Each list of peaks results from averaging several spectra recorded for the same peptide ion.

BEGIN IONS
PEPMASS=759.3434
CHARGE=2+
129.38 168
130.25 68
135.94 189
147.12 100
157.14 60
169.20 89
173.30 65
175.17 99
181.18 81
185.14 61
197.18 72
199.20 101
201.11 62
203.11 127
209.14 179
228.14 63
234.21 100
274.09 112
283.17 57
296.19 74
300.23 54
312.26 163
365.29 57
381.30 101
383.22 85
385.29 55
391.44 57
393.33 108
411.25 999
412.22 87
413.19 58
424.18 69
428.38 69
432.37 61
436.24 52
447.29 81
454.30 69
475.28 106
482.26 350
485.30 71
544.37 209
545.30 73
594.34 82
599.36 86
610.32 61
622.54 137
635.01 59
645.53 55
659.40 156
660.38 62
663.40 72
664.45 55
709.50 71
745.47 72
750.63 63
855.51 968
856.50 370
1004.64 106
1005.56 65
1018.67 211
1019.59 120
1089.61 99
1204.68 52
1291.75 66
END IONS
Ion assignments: 147.12: y1; 234.21: y2; 381.30: y3; 544.37: y4; 659.40: y5; 855.51: y7; 428.38: y7^2; 1018.67: y8; 1089.61: y9; 1204.68: y10; 1291.75: y11; 663.40: b6; 209.14: b2-H2O; 296.19: b3-H2O; 411.25: b4-H2O; 482.26: b5-H2O; 199.20: a2; 750.63: precursor-H2O^2; 412.22: b4-H2O M+1; 660.38: y5 M+1; 856.50: y7 M+1; 1019.59: y8 M+1
Assignment: EPSDAYPVDYFSK
Conf.: high, 99%
Other contenders: n/a
Modified residues: none
Molecular formula: C70H96N14O24
Calculated mass: 1516.6722 Da
Share of listed intensity explained: 57%
Bond coverage: 10 of 12

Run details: The sample analysed here came from Zea mays. Tandem mass spectra were obtained by HCD. Fragment tolerance: 0.5 m/z.